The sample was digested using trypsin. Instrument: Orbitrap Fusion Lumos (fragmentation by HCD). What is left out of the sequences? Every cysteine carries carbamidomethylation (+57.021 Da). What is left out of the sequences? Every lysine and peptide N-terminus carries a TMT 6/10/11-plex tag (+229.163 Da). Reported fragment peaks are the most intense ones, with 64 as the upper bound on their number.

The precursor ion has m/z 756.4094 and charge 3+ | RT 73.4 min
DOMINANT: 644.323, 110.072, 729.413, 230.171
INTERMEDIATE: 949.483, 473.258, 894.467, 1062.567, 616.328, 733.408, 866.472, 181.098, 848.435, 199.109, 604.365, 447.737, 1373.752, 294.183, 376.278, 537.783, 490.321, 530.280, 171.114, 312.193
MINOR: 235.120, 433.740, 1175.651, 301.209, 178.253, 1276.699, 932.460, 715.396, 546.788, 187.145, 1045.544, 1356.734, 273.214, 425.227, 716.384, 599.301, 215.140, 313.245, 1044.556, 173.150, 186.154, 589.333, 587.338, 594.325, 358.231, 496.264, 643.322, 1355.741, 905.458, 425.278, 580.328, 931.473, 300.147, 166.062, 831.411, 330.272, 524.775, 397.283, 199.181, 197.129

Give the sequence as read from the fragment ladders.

The precursor m/z of 756.4094 at charge 3+ translates to a neutral mass of 2266.206 Da.

y series | from C-terminus | start H2O + H+ (19.018):
y1 376.278: +357.260 = K(+229.16)
y2 490.321: +114.043 = N
y3 604.365: +114.044 = N
y4 733.408: +129.043 = E
y5 848.435: +115.027 = D
y6 949.483: +101.048 = T
y7 1062.567: +113.084 = L/I
y8 1175.651: +113.084 = L/I
y9 1276.699: +101.048 = T
y10 1373.752: +97.053 = P
Mass difference, last y ion to MH+: 893.46 = a gap, not read here

b series (read from the N-terminus; start 1.007, a proton):
b1 301.209: +300.202 = A with the terminal +229.16
b2 358.231: +57.022 = G
b3 473.258: +115.027 = D
b4 530.280: +57.022 = G
b5 644.323: +114.043 = N
b7 894.467: +250.144 = a gap, perhaps H + L/I

What the steps support is AGDGN[250.144]PTLLTDENNK; they leave the rest open. L stands for leucine or isoleucine, which have the same mass.

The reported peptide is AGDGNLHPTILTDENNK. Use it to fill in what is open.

- LH: calculated 250.143, observed 250.144
Peptide mass: 2266.196 Da (calculated).

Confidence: very strong, 99%
What each peak is:
644.323,b5
110.072,imm. H
230.171,intact tag
949.483,y6
473.258,b3
894.467,b7
1062.567,y7
616.328,a5
733.408,y4
866.472,a7
181.098,internal PT-H2O
848.435,y5
199.109,internal PT
604.365,y3
447.737,b7(2+)
1373.752,y10
294.183,internal PTI-H2O
376.278,y1
537.783,b9-H2O(2+)
490.321,y2
530.280,b4
171.114,internal PT-CO
312.193,internal PTI
235.120,internal HP
1175.651,y8
301.209,b1
1276.699,y9
932.460,y6-NH3
715.396,y4-H2O
546.788,b9(2+)
187.145,internal TI-CO
1045.544,y7-NH3
1356.734,y10-NH3
273.214,a1
716.384,y4-NH3
215.140,internal TI
1044.556,y7-H2O
587.338,y3-NH3
594.325,b10-H2O(2+)
358.231,b2
496.264,b8(2+)
1355.741,y10-H2O
425.278,internal PTIL
931.473,y6-H2O
831.411,y5-NH3
197.129,internal TI-H2O